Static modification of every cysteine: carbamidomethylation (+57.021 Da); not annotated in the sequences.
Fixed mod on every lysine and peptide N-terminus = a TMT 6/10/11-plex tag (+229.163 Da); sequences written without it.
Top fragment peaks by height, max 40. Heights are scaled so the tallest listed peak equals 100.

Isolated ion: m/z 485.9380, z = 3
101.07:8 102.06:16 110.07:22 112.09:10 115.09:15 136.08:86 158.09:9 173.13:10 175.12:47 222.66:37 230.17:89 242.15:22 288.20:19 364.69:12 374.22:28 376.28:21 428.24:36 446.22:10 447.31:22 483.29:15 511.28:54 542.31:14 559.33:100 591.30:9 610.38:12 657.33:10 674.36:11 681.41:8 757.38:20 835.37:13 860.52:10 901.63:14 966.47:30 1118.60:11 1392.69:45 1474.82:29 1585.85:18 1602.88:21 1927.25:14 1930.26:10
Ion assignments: y1 +K = 376.28, y2 +A = 447.31, y3 +Y = 610.38, y4 +A = 681.41, b2 +SG = 374.22, b3 +H = 511.28, b5-H2O = 757.38, a3 = 483.29, Imm-H = 110.07, Imm-Y = 136.08, whole tag = 230.17
Ranked matches:
* SGHYTAYAK [very high, 99%]
Modifications: only the fixed ones
Theoretical neutral mass: 1454.7924 Da
Precursor mass error: -0.1 ppm
Explained intensity: 38%
Cleavages seen: 6 of 8
Observed mass: 1454.792 Da
Residues whose order the peaks leave open: S1-G2, Y4-T5

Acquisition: The sample was prepared from Homo sapiens. Experimental condition: strain: iPSC line with NKX2-1 GFP and SFTPC tdTomato reporters; material: iPSC-derived alveolar epithelial type 2 cells; genotype: doxycycline-inducible KRAS G12D in AAVS1; extract: whole proteome; tmt mix: doxycycline vs vehicle. Proteins were cut into peptides with trypsin. The experiment used Q Exactive HF-X as its mass spectrometer. The software merged each recognised isotope cluster into one peak at charge 1.